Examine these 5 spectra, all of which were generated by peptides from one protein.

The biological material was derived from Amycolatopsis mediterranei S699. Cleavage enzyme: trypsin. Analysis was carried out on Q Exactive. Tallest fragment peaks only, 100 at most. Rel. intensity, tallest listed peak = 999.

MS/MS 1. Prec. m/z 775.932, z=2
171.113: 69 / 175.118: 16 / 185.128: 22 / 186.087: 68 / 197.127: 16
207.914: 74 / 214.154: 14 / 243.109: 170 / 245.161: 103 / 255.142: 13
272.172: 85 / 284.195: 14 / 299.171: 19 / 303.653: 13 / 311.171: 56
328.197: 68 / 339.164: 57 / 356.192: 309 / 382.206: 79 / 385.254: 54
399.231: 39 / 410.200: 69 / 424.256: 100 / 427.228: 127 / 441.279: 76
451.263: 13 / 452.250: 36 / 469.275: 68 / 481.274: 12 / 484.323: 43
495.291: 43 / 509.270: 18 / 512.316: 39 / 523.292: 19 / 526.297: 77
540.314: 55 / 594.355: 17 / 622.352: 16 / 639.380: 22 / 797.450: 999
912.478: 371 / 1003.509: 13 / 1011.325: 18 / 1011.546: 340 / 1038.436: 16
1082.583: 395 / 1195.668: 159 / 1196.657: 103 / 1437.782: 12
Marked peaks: {"b2": 171.11, "y1": 175.12, "int LA": 185.13, "int GQ": 186.09, "int GGQ": 243.11, "y2-NH3": 255.14, "y2": 272.17, "int LAV": 284.20, "int GQL": 299.17, "a4": 328.20, "b4-NH3": 339.16, "b4": 356.19, "y3": 385.25, "y7(2+)": 399.23, "a5": 441.28, "b5-H2O": 451.26, "b5-NH3": 452.25, "b5": 469.28, "y4": 484.32, "a6": 512.32, "b6-NH3": 523.29, "b6": 540.31, "b7-NH3": 622.35, "b7": 639.38, "y7": 797.45, "y8": 912.48, "y9": 1011.55, "y10": 1082.58, "y11": 1195.67}
Top hit: IGGQLAVDPSEVLPR
P(correct): 0.99

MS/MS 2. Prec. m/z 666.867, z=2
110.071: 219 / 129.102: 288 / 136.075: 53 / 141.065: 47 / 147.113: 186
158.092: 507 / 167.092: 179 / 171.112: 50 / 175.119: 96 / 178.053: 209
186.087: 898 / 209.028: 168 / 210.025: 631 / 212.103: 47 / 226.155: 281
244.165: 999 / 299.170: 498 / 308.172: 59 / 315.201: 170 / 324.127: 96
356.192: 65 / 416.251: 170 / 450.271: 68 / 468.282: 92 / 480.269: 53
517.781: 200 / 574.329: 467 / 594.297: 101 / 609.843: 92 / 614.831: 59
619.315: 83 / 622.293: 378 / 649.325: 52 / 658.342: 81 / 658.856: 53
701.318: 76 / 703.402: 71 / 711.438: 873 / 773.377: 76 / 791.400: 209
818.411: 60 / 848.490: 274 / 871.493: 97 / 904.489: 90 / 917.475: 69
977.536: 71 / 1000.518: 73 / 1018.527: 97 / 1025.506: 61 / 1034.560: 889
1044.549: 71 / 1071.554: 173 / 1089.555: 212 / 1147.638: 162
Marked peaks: {"Imm-H": 110.07, "y1-H2O": 129.10, "y1": 147.11, "a2": 158.09, "int IG": 171.11, "b2": 186.09, "y2-H2O": 226.16, "y2": 244.17, "b3": 299.17, "y3": 315.20, "int GEH": 324.13, "b4": 356.19, "y4": 416.25, "int PVVTA": 468.28, "y9-H2O(2+)": 480.27, "y10(2+)": 517.78, "y11(2+)": 574.33, "a6": 594.30, "y12(2+)": 609.84, "b6": 622.29, "y7": 711.44, "b8": 818.41, "y8": 848.49, "b9": 917.48, "y9": 977.54, "b10-H2O": 1000.52, "b10": 1018.53, "y10": 1034.56, "b11-H2O": 1071.55, "b11": 1089.56, "y11": 1147.64}
Top hit: NAIGEHPVVTAPK
P(correct): 0.99

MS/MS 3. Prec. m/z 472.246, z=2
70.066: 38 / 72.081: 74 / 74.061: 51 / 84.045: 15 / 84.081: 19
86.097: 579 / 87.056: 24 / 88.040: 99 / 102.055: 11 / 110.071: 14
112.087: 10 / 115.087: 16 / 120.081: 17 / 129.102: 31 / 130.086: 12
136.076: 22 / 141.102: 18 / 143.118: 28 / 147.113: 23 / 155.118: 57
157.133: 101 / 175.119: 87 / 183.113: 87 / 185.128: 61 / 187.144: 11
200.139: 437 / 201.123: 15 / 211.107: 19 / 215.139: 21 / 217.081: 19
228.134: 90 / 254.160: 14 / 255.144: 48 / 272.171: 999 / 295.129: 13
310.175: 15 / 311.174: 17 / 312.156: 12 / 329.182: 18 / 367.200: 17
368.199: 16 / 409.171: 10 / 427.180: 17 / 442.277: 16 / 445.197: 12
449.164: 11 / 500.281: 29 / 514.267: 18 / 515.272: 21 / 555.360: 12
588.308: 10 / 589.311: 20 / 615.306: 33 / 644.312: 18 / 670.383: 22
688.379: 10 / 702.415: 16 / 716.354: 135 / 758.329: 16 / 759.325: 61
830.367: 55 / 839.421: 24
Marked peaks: {"Imm-P": 70.07, "Imm-T": 74.06, "Imm-L/I": 86.10, "a1": 87.06, "Imm-D": 88.04, "Imm-R-NH3": 112.09, "y1": 175.12, "int LT-CO": 187.14, "a2": 200.14, "b2-NH3": 211.11, "int LT": 215.14, "int TD": 217.08, "b2": 228.13, "y2-H2O": 254.16, "y2-NH3": 255.14, "y2": 272.17, "b3-H2O": 311.17, "b3-NH3": 312.16, "b3": 329.18, "b4-NH3": 427.18, "y4": 500.28, "y5": 615.31, "y6": 716.35}
Top hit: NLTDLDPR
P(correct): 0.99

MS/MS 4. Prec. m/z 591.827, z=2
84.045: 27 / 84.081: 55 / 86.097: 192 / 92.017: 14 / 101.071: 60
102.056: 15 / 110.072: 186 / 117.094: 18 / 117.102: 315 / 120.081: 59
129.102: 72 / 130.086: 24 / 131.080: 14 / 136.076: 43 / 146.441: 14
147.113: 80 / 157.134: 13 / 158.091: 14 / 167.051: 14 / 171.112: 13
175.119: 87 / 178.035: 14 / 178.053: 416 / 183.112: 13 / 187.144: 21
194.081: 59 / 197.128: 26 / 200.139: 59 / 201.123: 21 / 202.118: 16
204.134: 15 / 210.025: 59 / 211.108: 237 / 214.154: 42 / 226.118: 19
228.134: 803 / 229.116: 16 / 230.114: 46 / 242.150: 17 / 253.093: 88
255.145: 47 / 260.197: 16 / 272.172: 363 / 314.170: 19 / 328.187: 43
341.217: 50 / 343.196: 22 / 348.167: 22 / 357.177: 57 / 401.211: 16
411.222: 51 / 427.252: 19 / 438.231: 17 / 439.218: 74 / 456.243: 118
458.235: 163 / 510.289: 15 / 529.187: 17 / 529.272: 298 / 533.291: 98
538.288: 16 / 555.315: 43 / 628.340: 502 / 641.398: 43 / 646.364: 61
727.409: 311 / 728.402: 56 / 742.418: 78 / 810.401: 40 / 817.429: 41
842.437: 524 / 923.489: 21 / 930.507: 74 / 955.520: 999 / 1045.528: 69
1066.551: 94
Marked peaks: {"Imm-E-H2O": 84.05, "Imm-L/I": 86.10, "Imm-Q": 101.07, "Imm-E": 102.06, "y1-NH3": 158.09, "int VA": 171.11, "y1": 175.12, "a2": 200.14, "b2-NH3": 211.11, "int QL-CO": 214.15, "b2": 228.13, "int QL": 242.15, "y2-NH3": 255.15, "y2": 272.17, "int DVV": 314.17, "int LDV": 328.19, "b3": 341.22, "int QLD": 357.18, "y3": 401.21, "int LDVV": 427.25, "b4-H2O": 438.23, "b4-NH3": 439.22, "b4": 456.24, "y4": 458.24, "y5": 529.27, "y10-H2O(2+)": 533.29, "b5-NH3": 538.29, "b5": 555.32, "y6": 628.34, "y7": 727.41, "y8": 842.44, "y9": 955.52, "y10-NH3": 1066.55}
Top hit: VQLDVVAGEPR
P(correct): 0.99

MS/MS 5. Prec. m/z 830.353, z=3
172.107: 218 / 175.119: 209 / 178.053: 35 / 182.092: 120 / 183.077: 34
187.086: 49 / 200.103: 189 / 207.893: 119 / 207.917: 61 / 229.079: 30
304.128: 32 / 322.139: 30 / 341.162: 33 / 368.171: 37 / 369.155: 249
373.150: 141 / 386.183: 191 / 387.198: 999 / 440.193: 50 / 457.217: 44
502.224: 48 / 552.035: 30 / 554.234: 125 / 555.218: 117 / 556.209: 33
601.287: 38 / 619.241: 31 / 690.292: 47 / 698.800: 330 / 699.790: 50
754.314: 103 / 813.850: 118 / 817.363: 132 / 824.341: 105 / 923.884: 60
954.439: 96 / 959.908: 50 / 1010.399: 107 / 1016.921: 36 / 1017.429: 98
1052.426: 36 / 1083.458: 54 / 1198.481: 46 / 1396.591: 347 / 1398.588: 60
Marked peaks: {"a2": 172.11, "y1": 175.12, "b2-H2O": 182.09, "b2-NH3": 183.08, "b2": 200.10, "int GYT-H2O": 304.13, "int GYT": 322.14, "b3-H2O": 368.17, "b3-NH3": 369.16, "int WAD": 373.15, "b3": 386.18, "y3": 387.20, "b4-NH3": 440.19, "b4": 457.22, "y4": 502.22, "b5-H2O": 554.23, "b5-NH3": 555.22, "y5": 601.29, "y12-NH3(2+)": 690.29, "y12(2+)": 698.80, "y13-H2O(2+)": 754.31, "y14(2+)": 813.85, "y7": 817.36, "precursor-H2O(3+)": 824.34, "y16(2+)": 923.88, "y8": 954.44, "y18(2+)": 1016.92, "y19(2+)": 1052.43, "y9": 1083.46, "y10": 1198.48, "y12": 1396.59}
Top hit: QAWADAGYTEPTDEHTDVDPDR
P(correct): 0.99

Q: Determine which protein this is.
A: 3-oxoacyl-(Acyl carrier protein) synthase II (RAM_10670, A0A9R0NTZ9).

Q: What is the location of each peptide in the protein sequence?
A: IGGQLAVDPSEVLPR (52-66), QAWADAGYTEPTDEHTDVDPDR (85-106), NAIGEHPVVTAPK (327-339), NLTDLDPR (371-378), VQLDVVAGEPR (379-389).

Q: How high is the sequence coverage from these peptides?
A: Sequence coverage is 17% (69 of 414 residues).